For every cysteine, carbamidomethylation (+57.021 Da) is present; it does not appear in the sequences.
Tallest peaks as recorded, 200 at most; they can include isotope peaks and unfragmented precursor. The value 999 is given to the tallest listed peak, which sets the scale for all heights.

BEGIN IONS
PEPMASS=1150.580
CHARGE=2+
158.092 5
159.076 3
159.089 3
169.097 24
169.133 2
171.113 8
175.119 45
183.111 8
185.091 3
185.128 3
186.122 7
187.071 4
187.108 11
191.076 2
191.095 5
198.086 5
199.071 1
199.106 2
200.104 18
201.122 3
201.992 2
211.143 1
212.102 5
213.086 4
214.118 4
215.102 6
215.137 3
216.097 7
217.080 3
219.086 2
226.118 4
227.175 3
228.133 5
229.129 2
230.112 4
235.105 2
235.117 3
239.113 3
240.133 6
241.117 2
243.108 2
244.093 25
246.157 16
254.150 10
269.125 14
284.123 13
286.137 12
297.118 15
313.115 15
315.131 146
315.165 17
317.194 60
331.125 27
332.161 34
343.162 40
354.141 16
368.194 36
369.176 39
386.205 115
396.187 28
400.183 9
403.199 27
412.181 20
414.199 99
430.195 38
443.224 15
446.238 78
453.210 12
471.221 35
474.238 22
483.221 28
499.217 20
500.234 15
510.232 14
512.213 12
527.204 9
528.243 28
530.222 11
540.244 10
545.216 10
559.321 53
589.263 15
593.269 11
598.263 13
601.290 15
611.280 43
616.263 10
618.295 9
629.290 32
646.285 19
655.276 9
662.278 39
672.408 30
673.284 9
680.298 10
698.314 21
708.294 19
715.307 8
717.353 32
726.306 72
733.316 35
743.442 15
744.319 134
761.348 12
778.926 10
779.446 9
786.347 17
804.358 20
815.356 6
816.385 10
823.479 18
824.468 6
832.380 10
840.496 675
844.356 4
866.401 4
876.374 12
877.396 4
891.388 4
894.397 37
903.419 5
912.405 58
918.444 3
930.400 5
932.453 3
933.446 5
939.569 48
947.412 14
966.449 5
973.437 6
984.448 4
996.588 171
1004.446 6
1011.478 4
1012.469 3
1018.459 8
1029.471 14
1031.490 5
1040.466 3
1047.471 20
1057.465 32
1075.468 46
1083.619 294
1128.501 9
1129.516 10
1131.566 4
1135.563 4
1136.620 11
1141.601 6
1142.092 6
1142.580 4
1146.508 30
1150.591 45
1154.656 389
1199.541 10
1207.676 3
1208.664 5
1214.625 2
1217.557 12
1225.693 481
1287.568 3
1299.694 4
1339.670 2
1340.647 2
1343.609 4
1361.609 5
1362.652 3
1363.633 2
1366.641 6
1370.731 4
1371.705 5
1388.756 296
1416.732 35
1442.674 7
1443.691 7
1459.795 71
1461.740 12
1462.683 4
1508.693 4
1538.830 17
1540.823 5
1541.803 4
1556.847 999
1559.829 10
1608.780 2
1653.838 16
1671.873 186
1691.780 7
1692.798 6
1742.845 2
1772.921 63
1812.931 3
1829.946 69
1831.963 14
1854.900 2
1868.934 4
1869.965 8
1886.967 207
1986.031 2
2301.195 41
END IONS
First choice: AGADVGGTDPAYAASGVPALIEAAR (99%)
Modifications: none | Monoisotopic mass: 2299.1444 Da | Bonds covered: 22 of 24 | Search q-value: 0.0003 | Species: Streptomyces rimosus | Residues whose order the peaks leave open: A1-A3
Labelled peaks:
1556.847 y16
840.496 y8
1225.693 y13
1154.656 y12
1388.756 y14
1083.619 y11
1886.967 y20
1671.873 y17
996.588 y10
315.131 b4
744.319 b9
386.205 a5
414.199 b5
446.238 y4
726.306 b9-H2O
1459.795 y15
1829.946 y19
1772.921 y18
317.194 y3
912.405 b11
559.321 y5
939.569 y9
1075.468 b12
175.119 y1
611.280 b8-H2O
343.162 internal GADV
894.397 b11-H2O
471.221 b6
332.161 internal PAY
629.290 b8
1057.465 b12-H2O
1146.508 b13
672.408 y6
396.187 b5-H2O
528.243 b7
331.125 internal GGTD
403.199 internal PAYA
244.093 internal GAD
169.097 internal PA
474.238 internal PAYAA
1047.471 a12
200.104 b3
1538.830 y16-H2O
315.165 internal VGGT
246.157 y2
297.118 b4-H2O
743.442 y7
443.224 a6
510.232 b7-H2O
284.123 internal DPA
453.210 b6-H2O
1217.557 b14
187.108 internal DV-CO
778.926 y16²⁺
254.150 internal GVP
1199.541 b14-H2O
1128.501 b13-H2O
216.097 internal GGT
215.102 internal DV
198.086 internal GGT-H2O
1208.664 y13-NH3
212.102 internal AAS-H2O
1361.609 b16
158.092 y1-NH3
187.071 internal AD
214.118 internal VGG
213.086 internal DP
230.112 internal AAS
159.076 internal GT
185.091 internal DP-CO
185.128 internal AL
1812.931 y19-NH3
227.175 internal LI
217.080 internal TD
1207.676 y13-H2O
1986.031 y21
229.129 y2-NH3
199.071 internal TD-H2O

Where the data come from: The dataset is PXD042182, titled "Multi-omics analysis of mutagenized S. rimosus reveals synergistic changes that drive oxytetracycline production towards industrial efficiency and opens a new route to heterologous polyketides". Organism of origin: Streptomyces rimosus subsp. rimosus. Recorded for this sample: material: cells. Proteins were subjected to digestion with trypsin. MS/MS acquired on Q Exactive HF. The software merged each recognised isotope cluster into one peak at charge 1.